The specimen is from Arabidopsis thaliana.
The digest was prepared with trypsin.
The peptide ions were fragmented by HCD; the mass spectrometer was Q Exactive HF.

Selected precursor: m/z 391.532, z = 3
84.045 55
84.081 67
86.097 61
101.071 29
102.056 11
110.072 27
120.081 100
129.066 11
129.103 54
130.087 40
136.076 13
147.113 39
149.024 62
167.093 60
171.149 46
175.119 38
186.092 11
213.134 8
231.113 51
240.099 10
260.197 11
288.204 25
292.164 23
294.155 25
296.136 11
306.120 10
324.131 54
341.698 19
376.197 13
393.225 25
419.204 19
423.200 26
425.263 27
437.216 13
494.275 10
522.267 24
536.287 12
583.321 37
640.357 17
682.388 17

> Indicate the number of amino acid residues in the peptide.
The peptide has 9 residues.

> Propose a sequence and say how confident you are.
EFQQSQHLR (0.99)

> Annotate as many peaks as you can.
84.045 immonium E-H2O, 86.097 immonium L/I, 101.071 immonium Q, 102.056 a1, 110.072 immonium H, 120.081 immonium F, 175.119 y1, 213.134 y3^2+, 288.204 y2, 376.197 y6-NH3^2+, 425.263 y3, 522.267 y8^2+, 536.287 y4-NH3, 640.357 y5

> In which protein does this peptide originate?
2S seed storage protein 2 (AT2S2, P15458), residues 48 to 56 (shared; other genes: 3).

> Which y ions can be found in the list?
y1, y2, y3, y5 and y8.